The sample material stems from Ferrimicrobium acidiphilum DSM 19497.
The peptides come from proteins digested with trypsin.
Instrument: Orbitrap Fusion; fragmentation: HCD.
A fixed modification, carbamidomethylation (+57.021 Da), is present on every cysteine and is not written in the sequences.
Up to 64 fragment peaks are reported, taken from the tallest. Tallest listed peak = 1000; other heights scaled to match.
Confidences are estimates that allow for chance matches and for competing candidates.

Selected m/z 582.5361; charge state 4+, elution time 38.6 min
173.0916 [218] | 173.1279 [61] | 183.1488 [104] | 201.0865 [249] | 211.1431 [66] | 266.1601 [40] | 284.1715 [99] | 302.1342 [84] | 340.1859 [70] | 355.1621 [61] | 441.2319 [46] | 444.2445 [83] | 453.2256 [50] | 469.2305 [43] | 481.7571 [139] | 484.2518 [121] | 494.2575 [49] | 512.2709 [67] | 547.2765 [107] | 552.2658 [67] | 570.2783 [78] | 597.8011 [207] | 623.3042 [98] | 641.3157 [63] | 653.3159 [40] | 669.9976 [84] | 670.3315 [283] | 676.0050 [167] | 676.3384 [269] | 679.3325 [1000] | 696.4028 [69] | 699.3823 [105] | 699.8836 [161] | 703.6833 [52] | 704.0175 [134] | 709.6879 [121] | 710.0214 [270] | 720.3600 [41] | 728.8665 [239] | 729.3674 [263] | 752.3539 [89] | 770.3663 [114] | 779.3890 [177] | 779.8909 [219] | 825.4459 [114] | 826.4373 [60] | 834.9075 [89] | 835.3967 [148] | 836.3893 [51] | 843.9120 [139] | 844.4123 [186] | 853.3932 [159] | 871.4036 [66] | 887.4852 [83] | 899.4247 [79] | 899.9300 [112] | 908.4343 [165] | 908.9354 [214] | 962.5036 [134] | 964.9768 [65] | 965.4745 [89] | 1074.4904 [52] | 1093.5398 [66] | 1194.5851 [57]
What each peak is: 284.1715 (y2 +HK); 484.2518 (y4 +AE); 696.4028 (y6 +LV); 825.4459 (y7 +E); 962.5036 (y8 +H); 481.7571 (y8++); 1093.5398 (y9 +M); 547.2765 (y9++); 1194.5851 (y10 +T); 597.8011 (y10++); 679.3325 (y11++ +Y); 453.2256 (y11+++); 728.8665 (y12++ +V); 779.3890 (y13++ +T); 843.9120 (y14++ +E); 908.4343 (y15++ +E); 964.9768 (y16++ +I); 676.0050 (y17+++ +P); 709.6879 (y18+++ +T); 201.0865 (b2 +AE); 302.1342 (b3 +T); 512.2709 (b5 +PI); 641.3157 (b6 +E); 871.4036 (b8 +ET); 266.1601 (y2-H2O); 670.3315 (y11-H2O++); 720.3600 (y12-NH3++); 834.9075 (y14-H2O++); 835.3967 (y14-NH3++); 899.4247 (y15-H2O++); 494.2575 (b5-H2O); 623.3042 (b6-H2O); 752.3539 (b7-H2O); 853.3932 (b8-H2O); 173.0916 (a2); 183.1488 (int. PI-CO); 211.1431 (int. PI); 340.1859 (int. PIE); 441.2319 (int. ETPI); 469.2305 (int. PIEE); 570.2783 (int. PIEET); 676.3384 (y17+++ isotope); 710.0214 (y18+++ isotope); 729.3674 (y12++ isotope); 779.8909 (y13++ isotope); 844.4123 (y14++ isotope); 899.9300 (y15-H2O++ isotope); 908.9354 (y15++ isotope); 965.4745 (y16++ isotope)
Putative peptide: AETPIEETVYTMHELVAEHK - 99%
PTMs: none
Monoisotopic mass: 2326.1151 Da
Error: +0.1 ppm
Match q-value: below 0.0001
Taxon: Ferrimicrobium acidiphilum
Observed mass: 2326.115 Da
Order taken from the database: A1-E2, L15-V16, A17-E18, H19-K20